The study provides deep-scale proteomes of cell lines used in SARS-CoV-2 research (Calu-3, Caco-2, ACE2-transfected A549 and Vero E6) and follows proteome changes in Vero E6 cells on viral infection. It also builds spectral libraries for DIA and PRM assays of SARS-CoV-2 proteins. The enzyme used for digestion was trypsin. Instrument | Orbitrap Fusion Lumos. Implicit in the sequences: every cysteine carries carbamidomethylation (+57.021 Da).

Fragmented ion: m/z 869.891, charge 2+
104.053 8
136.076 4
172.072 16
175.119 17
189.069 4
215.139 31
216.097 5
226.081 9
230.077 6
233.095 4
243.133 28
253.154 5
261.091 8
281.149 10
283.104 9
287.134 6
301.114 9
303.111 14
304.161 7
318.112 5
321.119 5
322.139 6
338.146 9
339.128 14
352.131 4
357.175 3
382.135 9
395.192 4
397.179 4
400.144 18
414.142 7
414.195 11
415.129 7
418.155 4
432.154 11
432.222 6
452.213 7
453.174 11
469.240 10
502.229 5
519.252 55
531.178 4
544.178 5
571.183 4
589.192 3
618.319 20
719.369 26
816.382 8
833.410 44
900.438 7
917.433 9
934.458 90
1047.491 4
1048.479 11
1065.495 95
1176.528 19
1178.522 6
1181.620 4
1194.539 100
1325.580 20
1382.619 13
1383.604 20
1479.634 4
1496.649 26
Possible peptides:
#1 IENGMEMTNTVSQER 0.99
Elemental formula: C68H115N21O28S2
Explained intensity: 77%
Bond coverage: 13 of 14
Measured neutral mass: 1737.767 Da
Peak assignments: 104.05 [Imm-M], 172.07 [int(NG)], 175.12 [y1+], 189.07 [int(GM)], 215.14 [a2+], 216.10 [int(TN)], 233.10 [int(MT)], 243.13 [b2+], 261.09 [int(ME)], 283.10 [int(ENG-H2O)], 287.13 [y2-NH3+], 301.11 [int(ENG)], 303.11 [int(NGM)], 304.16 [y2+], 318.11 [int(GME)], 357.18 [b3+], 414.20 [b4+], 432.15 [int(ENGM)], 432.22 [y3+], 502.23 [y4-NH3+], 519.25 [y4+], 618.32 [y5+], 719.37 [y6+], 816.38 [y7-NH3+], 833.41 [y7+], 917.43 [y8-NH3+], 934.46 [y8+], 1047.49 [y9-H2O+], 1048.48 [y9-NH3+], 1065.50 [y9+], 1176.53 [y10-H2O+], 1194.54 [y10+], 1325.58 [y11+], 1479.63 [y13-NH3+], 1496.65 [y13+]